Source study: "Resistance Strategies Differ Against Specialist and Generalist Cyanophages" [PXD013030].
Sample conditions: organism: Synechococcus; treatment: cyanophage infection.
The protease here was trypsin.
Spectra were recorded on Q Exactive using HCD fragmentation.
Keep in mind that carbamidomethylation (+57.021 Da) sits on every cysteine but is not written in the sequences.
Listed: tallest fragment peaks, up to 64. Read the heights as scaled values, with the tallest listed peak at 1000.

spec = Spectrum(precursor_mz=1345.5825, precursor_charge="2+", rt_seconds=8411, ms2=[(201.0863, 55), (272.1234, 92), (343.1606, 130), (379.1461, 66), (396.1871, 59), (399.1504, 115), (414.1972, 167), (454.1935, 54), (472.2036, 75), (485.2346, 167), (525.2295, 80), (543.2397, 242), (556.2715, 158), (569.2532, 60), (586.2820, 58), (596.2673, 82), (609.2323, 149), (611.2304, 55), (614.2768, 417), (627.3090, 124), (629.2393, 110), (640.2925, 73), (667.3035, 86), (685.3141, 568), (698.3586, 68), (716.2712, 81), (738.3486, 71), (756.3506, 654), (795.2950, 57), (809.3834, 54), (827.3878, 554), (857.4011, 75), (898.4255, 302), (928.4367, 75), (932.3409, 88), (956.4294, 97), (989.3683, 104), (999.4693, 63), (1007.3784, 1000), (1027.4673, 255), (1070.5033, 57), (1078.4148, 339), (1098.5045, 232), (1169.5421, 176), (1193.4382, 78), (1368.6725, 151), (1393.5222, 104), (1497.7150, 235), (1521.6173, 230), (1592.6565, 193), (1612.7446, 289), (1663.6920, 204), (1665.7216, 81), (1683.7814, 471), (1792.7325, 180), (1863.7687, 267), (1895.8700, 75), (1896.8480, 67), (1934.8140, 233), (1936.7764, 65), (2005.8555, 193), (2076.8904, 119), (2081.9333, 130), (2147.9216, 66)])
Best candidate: AAAEAEAAAAAEAAKAEDAPDGETESSEG
Conf.: 0.99
Modifications: none
Error: +1.1 ppm
Intensity explained: 86%
Cleavages seen: 19 of 28
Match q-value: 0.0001
Assigned peaks: 201.09 = internal-AE, 272.12 = internal-AAE, 343.16 = b4, 379.15 = y4, 396.19 = b5-H2O, 399.15 = internal-DAPD, 414.20 = b5, 525.23 = b6-H2O, 543.24 = b6, 586.28 = a7, 596.27 = b7-H2O, 609.23 = y6, 614.28 = b7, 629.24 = internal-PDGETE, 667.30 = b8-H2O, 685.31 = b8, 756.35 = b9, 795.30 = y8, 809.38 = b10-H2O, 827.39 = b10, 898.43 = b11, 989.37 = y10-H2O, 999.47 = a12, 1007.38 = y10, 1027.47 = b12, 1070.50 = a13, 1078.41 = y11, 1098.50 = b13, 1169.54 = b14, 1193.44 = y12, 1368.67 = b16, 1393.52 = y14, 1497.72 = b17, 1521.62 = y15, 1592.66 = y16, 1612.74 = b18, 1663.69 = y17, 1683.78 = b19, 1792.73 = y18, 1863.77 = y19, 1895.87 = b21, 1934.81 = y20, 2005.86 = y21, 2076.89 = y22, 2081.93 = b23, 2147.92 = y23